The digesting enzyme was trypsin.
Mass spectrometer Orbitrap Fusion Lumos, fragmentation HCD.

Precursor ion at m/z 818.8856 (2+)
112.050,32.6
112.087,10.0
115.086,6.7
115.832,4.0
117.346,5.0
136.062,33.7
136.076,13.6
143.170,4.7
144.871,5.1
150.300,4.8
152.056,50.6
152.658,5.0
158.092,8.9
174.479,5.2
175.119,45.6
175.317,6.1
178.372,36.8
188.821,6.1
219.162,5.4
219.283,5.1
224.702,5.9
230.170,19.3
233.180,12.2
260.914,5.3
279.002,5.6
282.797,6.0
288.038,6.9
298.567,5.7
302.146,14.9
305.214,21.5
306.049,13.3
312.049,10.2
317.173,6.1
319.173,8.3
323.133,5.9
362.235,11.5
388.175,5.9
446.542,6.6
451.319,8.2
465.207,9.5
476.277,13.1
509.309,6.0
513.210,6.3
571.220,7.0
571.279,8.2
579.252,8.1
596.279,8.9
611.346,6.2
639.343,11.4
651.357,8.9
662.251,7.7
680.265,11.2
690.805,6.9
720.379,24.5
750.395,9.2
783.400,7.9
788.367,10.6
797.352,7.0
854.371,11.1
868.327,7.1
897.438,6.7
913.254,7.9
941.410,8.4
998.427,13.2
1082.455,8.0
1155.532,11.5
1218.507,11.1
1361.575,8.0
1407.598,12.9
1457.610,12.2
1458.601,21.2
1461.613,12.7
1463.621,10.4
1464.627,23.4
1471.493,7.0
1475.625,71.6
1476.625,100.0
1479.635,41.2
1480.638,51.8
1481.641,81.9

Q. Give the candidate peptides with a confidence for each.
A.
1. [TMTpro]-GGGYGSGGGSGGYGSR - almost certain, 99%

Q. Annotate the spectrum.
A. 112.087 (imm. R-NH3), 136.076 (imm. Y), 158.092 (y1-NH3), 175.119 (y1), 302.146 (y3-NH3), 305.214 (intact tag), 319.173 (y3), 362.235 (b1), 465.207 (y4-NH3), 476.277 (b3), 579.252 (y6-NH3), 596.279 (y6), 611.346 (a4), 639.343 (b4), 783.400 (b6), 797.352 (y9), 854.371 (y10), 897.438 (b8), 941.410 (y11), 998.427 (y12), 1155.532 (b12), 1218.507 (y14)

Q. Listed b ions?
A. b1, b3, b4, b6, b8 and b12.

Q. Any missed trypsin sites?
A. None present.